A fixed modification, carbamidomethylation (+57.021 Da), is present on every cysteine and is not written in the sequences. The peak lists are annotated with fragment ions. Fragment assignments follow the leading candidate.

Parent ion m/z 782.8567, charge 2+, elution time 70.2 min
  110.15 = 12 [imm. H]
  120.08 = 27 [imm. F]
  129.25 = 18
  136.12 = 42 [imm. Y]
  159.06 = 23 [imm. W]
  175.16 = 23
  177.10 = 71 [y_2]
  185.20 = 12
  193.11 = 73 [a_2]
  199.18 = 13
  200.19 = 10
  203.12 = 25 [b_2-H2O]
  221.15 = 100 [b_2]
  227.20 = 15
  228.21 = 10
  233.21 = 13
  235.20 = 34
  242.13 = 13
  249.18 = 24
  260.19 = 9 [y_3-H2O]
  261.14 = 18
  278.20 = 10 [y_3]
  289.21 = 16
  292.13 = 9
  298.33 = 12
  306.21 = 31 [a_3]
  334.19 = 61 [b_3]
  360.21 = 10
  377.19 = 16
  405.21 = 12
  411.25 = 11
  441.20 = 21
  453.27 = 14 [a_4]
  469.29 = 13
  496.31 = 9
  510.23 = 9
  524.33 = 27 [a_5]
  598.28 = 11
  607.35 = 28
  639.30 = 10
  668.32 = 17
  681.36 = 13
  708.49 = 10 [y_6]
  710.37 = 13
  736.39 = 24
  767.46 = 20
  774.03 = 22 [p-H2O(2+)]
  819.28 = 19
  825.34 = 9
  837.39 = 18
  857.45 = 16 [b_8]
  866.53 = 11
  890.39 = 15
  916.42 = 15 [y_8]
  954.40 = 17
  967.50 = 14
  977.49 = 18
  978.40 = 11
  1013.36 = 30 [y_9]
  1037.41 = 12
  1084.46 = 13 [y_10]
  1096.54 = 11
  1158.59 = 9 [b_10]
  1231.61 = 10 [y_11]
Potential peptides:
1. GYLFAPHAWDETTG	0.99
Modifications: none
Monoisotopic mass: 1563.6994 Da
Bonds covered: 9 of 13
Measured neutral mass: 1563.699 Da

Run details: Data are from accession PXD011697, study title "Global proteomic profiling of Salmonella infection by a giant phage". Origin (species): Salmonella phage SPN3US. Sample details: material: cells; medium: M9CA medium with glucose. Digestion enzyme: trypsin. Spectrometer: Orbitrap Fusion Lumos. Fragment tolerance: 0.5 m/z.